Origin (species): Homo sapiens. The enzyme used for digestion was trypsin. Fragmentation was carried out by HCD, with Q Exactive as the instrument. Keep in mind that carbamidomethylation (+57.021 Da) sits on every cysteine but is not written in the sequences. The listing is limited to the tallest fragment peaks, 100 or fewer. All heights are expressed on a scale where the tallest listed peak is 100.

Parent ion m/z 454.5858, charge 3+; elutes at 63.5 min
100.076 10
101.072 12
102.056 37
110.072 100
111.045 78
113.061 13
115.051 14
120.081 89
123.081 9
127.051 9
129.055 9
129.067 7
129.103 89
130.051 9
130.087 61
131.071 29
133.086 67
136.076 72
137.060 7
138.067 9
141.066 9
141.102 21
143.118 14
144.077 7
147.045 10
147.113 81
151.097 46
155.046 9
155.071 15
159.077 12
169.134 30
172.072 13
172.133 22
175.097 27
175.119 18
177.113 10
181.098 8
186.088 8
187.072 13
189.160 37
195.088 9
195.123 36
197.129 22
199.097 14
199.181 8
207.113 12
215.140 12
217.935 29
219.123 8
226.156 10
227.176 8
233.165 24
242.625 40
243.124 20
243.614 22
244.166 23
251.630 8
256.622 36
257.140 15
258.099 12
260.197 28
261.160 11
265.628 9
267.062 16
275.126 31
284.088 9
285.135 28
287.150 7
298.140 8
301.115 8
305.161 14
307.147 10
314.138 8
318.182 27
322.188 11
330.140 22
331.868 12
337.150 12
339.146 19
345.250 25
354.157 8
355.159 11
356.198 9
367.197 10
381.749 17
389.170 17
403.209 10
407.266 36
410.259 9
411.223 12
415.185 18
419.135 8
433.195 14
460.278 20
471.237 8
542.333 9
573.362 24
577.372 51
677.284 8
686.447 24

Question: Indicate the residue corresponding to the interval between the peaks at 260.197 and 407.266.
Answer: The two peaks differ by 147.069; this matches phenylalanine (F), residue mass 147.068.

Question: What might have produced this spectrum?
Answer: NGEELK[GG]GIFIK (99%)

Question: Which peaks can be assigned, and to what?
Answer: E immonium at 102.056; F immonium at 120.081; y1-H2O at 129.103; y1-NH3 at 130.087; a2 at 144.077; y1 at 147.113; b2-NH3 at 155.046; b2 at 172.072; y2 at 260.197; b3-NH3 at 284.088; b3 at 301.115; y3 at 407.266; y6^2 at 410.259; y5 at 577.372